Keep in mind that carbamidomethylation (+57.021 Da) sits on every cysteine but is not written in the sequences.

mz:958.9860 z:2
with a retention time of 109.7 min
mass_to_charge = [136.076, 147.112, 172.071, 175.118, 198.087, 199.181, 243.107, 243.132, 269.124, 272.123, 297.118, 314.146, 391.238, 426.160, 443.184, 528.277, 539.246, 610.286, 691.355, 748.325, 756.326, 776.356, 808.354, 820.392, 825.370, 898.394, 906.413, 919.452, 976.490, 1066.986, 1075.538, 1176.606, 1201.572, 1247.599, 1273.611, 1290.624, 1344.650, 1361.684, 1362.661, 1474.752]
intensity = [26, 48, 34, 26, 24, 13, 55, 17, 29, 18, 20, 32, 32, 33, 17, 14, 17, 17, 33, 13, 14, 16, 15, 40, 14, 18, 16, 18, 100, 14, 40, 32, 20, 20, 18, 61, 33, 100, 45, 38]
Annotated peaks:
mz,ion
147.112,y1 +K
391.238,y3 +MI
691.355,y5 +NW
820.392,y6 +E
976.490,y8 +GV
1176.606,y10 +TV
1361.684,y12 +AN
1474.752,y13 +I
172.071,b2 +GN
243.107,b3 +A
314.146,b4 +A
443.184,b5 +E
1273.611,y11-NH3
1344.650,y12-NH3
297.118,b4-NH3
426.160,b5-NH3
539.246,b6-NH3
610.286,b7-NH3
825.370,b9-NH3
243.132,internal-EI
272.123,internal-AAE
Ranking:
1) GNAAEIANTVGVENWMIK (90%)
Mods: none | Molecular formula: C83H133N23O27S | Explained intensity: 63% | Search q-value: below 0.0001 | Protein match: Hydroxyethylthiazole kinase (thiM, A0ABM5M2T7) | Residues: 122-139 | Precursor neutral mass: 1915.957 Da

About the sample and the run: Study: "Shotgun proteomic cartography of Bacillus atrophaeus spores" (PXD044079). Species sampled: Bacillus atrophaeus ATCC 9372. Sample details: strain: ATCC 9372; material: spores; extract: SDS-PAGE single band, trypsin digest. The enzyme used for digestion was trypsin. The measurements were made on Q Exactive HF.